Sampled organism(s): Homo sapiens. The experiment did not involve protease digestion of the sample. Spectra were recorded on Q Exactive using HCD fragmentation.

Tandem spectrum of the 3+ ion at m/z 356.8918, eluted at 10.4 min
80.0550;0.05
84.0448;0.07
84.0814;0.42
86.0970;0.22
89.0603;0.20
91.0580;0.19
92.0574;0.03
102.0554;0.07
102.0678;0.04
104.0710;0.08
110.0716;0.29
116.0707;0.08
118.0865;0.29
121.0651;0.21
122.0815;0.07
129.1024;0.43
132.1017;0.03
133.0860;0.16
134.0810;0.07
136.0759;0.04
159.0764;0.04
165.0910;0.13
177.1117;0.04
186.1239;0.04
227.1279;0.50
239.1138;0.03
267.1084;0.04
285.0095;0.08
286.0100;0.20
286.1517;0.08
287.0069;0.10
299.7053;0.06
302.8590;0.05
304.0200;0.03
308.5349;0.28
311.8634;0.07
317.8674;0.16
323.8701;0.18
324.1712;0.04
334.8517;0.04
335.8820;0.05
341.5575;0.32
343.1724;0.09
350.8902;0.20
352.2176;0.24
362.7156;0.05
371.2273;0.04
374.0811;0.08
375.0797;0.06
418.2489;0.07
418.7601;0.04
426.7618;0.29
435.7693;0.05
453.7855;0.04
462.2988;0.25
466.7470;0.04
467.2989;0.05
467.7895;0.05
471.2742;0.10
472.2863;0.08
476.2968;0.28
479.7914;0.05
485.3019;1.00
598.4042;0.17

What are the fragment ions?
{"E-H2O immonium": 84.0448, "K-NH3 immonium": 84.0814, "E immonium": 102.0554, "y1+": 118.0865, "b2+": 286.1517, "y5++": 299.7053, "b3+": 343.1724, "precursor-H2O+++": 350.8902, "b6++": 362.7156, "b7-NH3++": 418.2489, "b7++": 426.7618, "b4+": 471.2742, "b8++": 476.2968, "y5+": 598.4042}

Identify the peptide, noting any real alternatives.
  REGKPRKVV, 99%

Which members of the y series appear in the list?
y1 and y5.

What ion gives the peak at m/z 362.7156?
mz=362.7156; ion=b6++; description=the first 6 residues (REGKPR), charge 2+

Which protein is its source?
Small ribosomal subunit protein eS12 (RPS12, P25398), residues 96 to 104.